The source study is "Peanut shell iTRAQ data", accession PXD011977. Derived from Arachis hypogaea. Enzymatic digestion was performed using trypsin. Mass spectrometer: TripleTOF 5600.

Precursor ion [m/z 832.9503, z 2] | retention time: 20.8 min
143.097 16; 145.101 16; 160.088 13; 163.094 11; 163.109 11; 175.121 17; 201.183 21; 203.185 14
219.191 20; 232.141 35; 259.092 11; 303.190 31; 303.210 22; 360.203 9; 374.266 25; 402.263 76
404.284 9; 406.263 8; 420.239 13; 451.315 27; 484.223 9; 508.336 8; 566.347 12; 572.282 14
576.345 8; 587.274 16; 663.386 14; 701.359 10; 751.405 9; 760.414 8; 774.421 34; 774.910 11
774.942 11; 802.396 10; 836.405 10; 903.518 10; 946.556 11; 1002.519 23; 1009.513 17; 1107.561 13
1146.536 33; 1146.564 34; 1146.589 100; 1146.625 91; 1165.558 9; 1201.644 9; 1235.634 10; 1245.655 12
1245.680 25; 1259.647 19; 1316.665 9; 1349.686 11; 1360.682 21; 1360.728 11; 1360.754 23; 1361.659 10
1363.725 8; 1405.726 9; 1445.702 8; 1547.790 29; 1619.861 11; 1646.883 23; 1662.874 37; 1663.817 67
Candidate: (+304.21)-TGSLSLTLSGPDGR [0.90]
Mods: an iTRAQ 8-plex tag on the N-terminus; Chemical formula: C63[13C]7H121N20[15N]O25; Monoisotopic mass: 1663.9048 Da; Error: -11.2 ppm; Cleavages seen: 6 of 13; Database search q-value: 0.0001; Measured neutral mass: 1663.886 Da
Assignments:
y2: 232.141
y10: 1002.519
y13: 1259.647
y1: 175.121
b4: 663.386
b7-18: 946.556
y7: 701.359
y8: 802.396
y5-17: 484.223
b1: 406.263